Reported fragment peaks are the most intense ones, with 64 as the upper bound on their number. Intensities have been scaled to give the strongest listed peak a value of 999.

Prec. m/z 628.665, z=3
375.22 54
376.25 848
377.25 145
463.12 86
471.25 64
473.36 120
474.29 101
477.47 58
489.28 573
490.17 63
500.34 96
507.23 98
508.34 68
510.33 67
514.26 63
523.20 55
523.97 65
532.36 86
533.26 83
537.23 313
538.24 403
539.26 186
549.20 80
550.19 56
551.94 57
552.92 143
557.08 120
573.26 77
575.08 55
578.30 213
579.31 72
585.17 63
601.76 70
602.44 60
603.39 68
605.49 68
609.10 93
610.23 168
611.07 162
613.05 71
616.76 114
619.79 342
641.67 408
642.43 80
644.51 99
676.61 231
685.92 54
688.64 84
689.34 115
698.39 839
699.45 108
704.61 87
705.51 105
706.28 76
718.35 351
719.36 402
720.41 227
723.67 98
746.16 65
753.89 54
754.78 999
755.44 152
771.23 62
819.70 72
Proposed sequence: FM(+15.99)QDASDVMQLLLK(+229.16) [0.50] / FMQDASDVM(+15.99)QLLLK(+229.16) [0.10]
These differ only in where the modification sits.
Precursor neutral mass: 1882.973 Da
Assigned peaks, taking the likeliest candidate:
375.22 54 none
376.25 848 y1
377.25 145 y1 iso1
463.12 86 none
471.25 64 none
473.36 120 none
474.29 101 none
477.47 58 none
489.28 573 y2
490.17 63 y2 iso1
500.34 96 none
507.23 98 none
508.34 68 none
510.33 67 none
514.26 63 none
523.20 55 none
523.97 65 none
532.36 86 none
533.26 83 none
537.23 313 y7^2
538.24 403 b4
539.26 186 b4 iso1
549.20 80 none
550.19 56 none
551.94 57 none
552.92 143 none
557.08 120 none
573.26 77 none
575.08 55 none
578.30 213 none
579.31 72 none
585.17 63 none
601.76 70 none
602.44 60 y3
603.39 68 none
605.49 68 none
609.10 93 b5
610.23 168 none
611.07 162 none
613.05 71 none
616.76 114 none
619.79 342 none
641.67 408 b11^2
642.43 80 none
644.51 99 none
676.61 231 none
685.92 54 none
688.64 84 none
689.34 115 none
698.39 839 b12^2
699.45 108 none
704.61 87 none
705.51 105 none
706.28 76 none
718.35 351 none
719.36 402 none
720.41 227 none
723.67 98 none
746.16 65 none
753.89 54 none
754.78 999 b13^2
755.44 152 none
771.23 62 none
819.70 72 none

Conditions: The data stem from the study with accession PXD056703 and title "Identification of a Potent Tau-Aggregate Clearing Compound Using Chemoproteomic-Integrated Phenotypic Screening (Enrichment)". The sample under study is from Homo sapiens. Sample details: strain: SH-SY5Y; material: cell lysate; extract: streptavidin enrichment of probe-labelled proteins. The protein sample was treated with trypsin for digestion. The mass spectrometer used was Orbitrap Fusion Lumos, with CID as the fragmentation method. Low-resolution MS/MS; allow 0.5 m/z on fragment masses.